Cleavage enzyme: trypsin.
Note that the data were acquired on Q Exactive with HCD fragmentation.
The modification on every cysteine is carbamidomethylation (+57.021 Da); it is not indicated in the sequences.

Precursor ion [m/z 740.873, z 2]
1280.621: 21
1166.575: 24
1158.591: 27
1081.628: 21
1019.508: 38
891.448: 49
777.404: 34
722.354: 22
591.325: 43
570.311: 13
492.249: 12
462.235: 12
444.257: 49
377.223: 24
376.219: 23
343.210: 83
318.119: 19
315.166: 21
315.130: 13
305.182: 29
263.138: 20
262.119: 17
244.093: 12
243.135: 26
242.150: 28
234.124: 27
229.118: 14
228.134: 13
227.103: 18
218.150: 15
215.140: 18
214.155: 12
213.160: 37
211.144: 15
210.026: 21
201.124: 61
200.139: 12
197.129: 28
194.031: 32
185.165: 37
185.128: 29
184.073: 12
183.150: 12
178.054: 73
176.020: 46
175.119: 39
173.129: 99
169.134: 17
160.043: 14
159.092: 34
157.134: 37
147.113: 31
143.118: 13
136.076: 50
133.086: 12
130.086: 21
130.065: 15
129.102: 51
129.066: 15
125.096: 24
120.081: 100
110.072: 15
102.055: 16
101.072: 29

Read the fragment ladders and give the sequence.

Precursor neutral mass is 1479.731 Da (m/z 740.873, charge state 2+).

y series | from C-terminus | start H2O + H+ (19.018):
y1 175.119: +156.101 = R
y3 343.210: +168.091 = perhaps A + P (order unknown)
y4 444.257: +101.047 = T
y5 591.325: +147.068 = F
y6 777.404: +186.079 = W
y7 891.448: +114.044 = N
y8 1019.508: +128.060 = Q
y9 1166.575: +147.067 = F
y10 1280.621: +114.046 = N
The gap from the last y ion to the whole peptide (MH+) is 200.12, which corresponds to perhaps L/I + S, or T + V (order unknown)

b ions in order from the N-terminus, measured from a proton (1.007):
b2 201.124: +200.117 = perhaps L/I + S, or T + V (order unknown)
b3 315.166: +114.042 = N
b4 462.235: +147.069 = F

So far the sequence reads {200.117}NFQNWFT{168.091}R, with masses in place of the unread parts.

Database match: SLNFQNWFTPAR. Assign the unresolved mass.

Gap 200.117 -> SL (200.116)
Gap 168.091 -> PA (168.090)
Peptide mass: 1479.726 Da (calculated).

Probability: 99%
Interpreted peaks: Q immonium at 101.072, F immonium at 120.081, W immonium at 159.092, a2 at 173.129, y1 at 175.119, b2 at 201.124, b3 at 315.166, y3 at 343.210, y4 at 444.257, b4 at 462.235, y5 at 591.325, y6 at 777.404, y7 at 891.448, y8 at 1019.508, y9 at 1166.575, y10 at 1280.621